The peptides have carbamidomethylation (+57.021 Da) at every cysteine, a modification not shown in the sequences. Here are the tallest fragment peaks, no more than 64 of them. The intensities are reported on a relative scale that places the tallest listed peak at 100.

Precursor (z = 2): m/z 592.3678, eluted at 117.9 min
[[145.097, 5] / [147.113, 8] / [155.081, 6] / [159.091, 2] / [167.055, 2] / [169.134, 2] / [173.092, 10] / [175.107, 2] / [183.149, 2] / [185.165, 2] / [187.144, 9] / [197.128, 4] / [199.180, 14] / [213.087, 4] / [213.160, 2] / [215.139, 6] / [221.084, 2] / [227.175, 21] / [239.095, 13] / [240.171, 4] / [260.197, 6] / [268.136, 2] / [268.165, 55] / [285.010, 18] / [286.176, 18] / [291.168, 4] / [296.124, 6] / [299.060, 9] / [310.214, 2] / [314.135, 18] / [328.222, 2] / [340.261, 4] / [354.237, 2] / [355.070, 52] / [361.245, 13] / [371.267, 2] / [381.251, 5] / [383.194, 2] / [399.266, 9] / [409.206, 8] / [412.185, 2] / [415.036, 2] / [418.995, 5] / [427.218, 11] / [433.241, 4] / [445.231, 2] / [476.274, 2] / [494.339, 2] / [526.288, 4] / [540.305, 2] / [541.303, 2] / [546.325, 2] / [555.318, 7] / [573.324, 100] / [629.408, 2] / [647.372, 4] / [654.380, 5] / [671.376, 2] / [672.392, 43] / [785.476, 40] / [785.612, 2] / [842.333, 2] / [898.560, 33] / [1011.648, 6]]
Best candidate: ATILLVPDTLK (0.99)
Mods: none; Formula: C55H98N12O16; Precursor mass error: -1.1 ppm; Cleavages seen: 9 of 10; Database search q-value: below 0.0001; Organism: Bdellovibrio bacteriovorus; Measured neutral mass: 1182.721 Da; Order not shown by the fragments: A1-T2
Peak assignments:
145.097 → a2
147.113 → y1
155.081 → b2-H2O
169.134 → int(VP-CO)
173.092 → b2
185.165 → int(LV-CO)
187.144 → int(TI-CO)
197.128 → int(VP)
199.180 → int(IL-CO)
213.087 → int(PD)
213.160 → int(LV)
215.139 → int(TI)
227.175 → int(IL)
260.197 → y2
268.165 → b3-H2O
286.176 → b3
296.124 → int(PDT-H2O)
310.214 → int(LVP)
314.135 → int(PDT)
328.222 → int(TIL)
340.261 → int(ILL)
361.245 → y3
371.267 → a4
381.251 → b4-H2O
399.266 → b4
427.218 → int(PDTL)
476.274 → y4
494.339 → b5-H2O
555.318 → y5-H2O
573.324 → y5
654.380 → y6-H2O
672.392 → y6
785.476 → y7
898.560 → y8
1011.648 → y9

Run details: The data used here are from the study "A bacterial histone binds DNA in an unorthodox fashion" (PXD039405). Sample details: organism: Bdellovibrio bacteriovorus; material: cells; extract: whole cell extract; method: Q Exactive, HCD, 120 min gradient. The proteins were cleaved with trypsin. Note that fragmentation was by HCD.